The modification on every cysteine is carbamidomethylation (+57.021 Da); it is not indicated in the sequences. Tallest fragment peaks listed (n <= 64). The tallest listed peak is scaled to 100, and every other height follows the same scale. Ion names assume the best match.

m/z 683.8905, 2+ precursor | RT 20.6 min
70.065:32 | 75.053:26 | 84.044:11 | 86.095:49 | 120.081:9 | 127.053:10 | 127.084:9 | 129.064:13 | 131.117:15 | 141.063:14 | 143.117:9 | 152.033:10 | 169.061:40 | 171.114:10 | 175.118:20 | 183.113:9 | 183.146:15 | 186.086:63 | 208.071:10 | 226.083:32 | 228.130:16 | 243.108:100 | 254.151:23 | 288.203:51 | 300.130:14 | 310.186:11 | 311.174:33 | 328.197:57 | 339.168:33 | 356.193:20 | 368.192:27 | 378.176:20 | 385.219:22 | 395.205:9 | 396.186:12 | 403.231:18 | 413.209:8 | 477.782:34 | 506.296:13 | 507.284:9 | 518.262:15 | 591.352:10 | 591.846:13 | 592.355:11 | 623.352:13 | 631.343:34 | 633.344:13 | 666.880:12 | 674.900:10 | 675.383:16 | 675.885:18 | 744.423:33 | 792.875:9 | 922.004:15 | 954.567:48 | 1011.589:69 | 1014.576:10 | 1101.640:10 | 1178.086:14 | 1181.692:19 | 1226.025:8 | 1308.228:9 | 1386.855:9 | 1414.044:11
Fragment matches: 175.118 -> y1 +R | 288.203 -> y2 +L | 403.231 -> y3 +D | 518.262 -> y4 +D | 631.343 -> y5 +L | 744.423 -> y6 +L | 954.567 -> y8 +PI | 477.782 -> y8^2 | 1011.589 -> y9 +G | 506.296 -> y9^2 | 1181.692 -> y11 +GL | 591.352 -> y11^2 | 186.086 -> b2 +GQ | 243.108 -> b3 +G | 356.193 -> b4 +L | 413.209 -> b5 +G | 623.352 -> b7 +PI | 385.219 -> y3-18 | 169.061 -> b2-17 | 226.083 -> b3-17 | 339.168 -> b4-17 | 395.205 -> b5-18 | 396.186 -> b5-17 | 328.197 -> a4 | 675.383 -> prec-17^2 | 143.117 -> int GL-28 | 171.114 -> int GL | 70.065 -> immonium P | 84.044 -> immonium Q-17 | 86.095 -> immonium L/I | 675.885 -> prec-17^2 iso1
Sequences that fit: {"GQGLGPILLDDLR": "99%"}
Formula: C60H103N17O19
Calculated monoisotopic mass: 1365.7616 Da
Error: +3.5 ppm
Intensity explained: 67%
Backbone bonds with an ion: 10 of 12

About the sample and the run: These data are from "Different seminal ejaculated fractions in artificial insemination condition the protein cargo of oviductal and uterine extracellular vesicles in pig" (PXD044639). Derived from Sus scrofa domesticus. Sample details: strain: Large White x Landrace crossbred sows; time: day 6 after onset of estrus or insemination; method: Agilent 6550 Q-TOF, reversed-phase C18, positive ESI, auto MS/MS. Digestion of the proteins employed trypsin. Peptide fragmentation: CID.